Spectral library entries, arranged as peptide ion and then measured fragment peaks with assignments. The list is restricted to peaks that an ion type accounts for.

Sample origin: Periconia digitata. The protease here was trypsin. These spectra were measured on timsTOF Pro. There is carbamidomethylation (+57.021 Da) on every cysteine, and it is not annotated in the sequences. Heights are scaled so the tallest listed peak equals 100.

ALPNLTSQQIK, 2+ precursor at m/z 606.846
325.182 2 (internal LPN)
505.782 4 (y9-H2O 2+)
598.338 3 (p-NH3 2+)
603.340 8 (y5)
641.325 2 (internal PNLTSQ)
704.390 26 (y6)
799.467 3 (y7-H2O)
817.475 17 (y7)
914.493 2 (y8-NH3)
931.514 22 (y8)
1011.553 15 (y9-NH3)
1028.566 100 (y9)
Probability correct: 99%

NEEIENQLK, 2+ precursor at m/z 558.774
216.093 5 (a2)
226.078 5 (b2-H2O)
244.088 4 (b2)
372.148 3 (internal ENQ)
373.130 13 (b3)
502.293 23 (y4)
549.765 3 (p-H2O 2+)
613.327 5 (y5-H2O)
631.332 66 (y5)
744.418 86 (y6)
855.453 16 (y7-H2O)
873.461 100 (y7)
984.494 5 (y8-H2O)
1002.504 9 (y8)
Probability correct: 99%

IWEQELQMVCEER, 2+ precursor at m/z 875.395
415.186 2 (y3-H2O)
429.211 3 (b3)
593.230 7 (y4)
686.310 11 (b5)
692.293 8 (y5)
799.389 6 (b6)
823.343 11 (y6)
927.461 6 (b7)
951.404 6 (y7)
1064.483 5 (y8)
1157.561 4 (b9)
1321.576 5 (y10)
1432.588 7 (y11-H2O)
1749.789 100 (p)
Probability correct: 99%